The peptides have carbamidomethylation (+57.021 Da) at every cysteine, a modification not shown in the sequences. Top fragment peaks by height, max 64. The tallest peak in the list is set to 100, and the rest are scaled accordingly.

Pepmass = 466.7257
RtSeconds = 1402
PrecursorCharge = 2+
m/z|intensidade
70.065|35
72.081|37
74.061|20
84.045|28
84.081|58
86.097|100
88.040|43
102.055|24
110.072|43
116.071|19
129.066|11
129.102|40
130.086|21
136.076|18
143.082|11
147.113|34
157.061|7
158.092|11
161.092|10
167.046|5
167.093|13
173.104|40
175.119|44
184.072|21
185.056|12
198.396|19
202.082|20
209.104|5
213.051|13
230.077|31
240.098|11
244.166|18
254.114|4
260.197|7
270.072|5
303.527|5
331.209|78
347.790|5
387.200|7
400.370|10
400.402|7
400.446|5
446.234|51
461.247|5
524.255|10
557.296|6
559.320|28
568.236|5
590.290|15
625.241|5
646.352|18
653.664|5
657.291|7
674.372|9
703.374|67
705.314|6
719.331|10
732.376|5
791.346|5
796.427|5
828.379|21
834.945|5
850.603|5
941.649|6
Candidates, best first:
1) NDGSIDGVR (99%)
Molecular formula: C36H61N13O16
Theoretical neutral mass: 931.4359 Da
Mass error: +1.0 ppm
Matched intensity: 43%
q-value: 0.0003
Source protein: Putative tubulin-specific chaperone B (Tubulin folding cofactor B) (G4V5V7)
Location: 201-209
Residues the ladder does not order: N1-D2, G7-V8
Peak annotations: immonium V 72.081, immonium L/I 86.097, immonium D 88.040, y(1)-NH3 158.092, y(1) 175.119, a(2) 202.082, b(2)-NH3 213.051, b(2) 230.077, b(3)-NH3 270.072, y(3) 331.209, y(4) 446.234, y(5) 559.320, y(6) 646.352, y(7) 703.374

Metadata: The sample is from Schistosoma mansoni. Recorded for this sample: material: esophageal fragment; time: adult, 45 days after mouse infection. Proteins were digested with trypsin.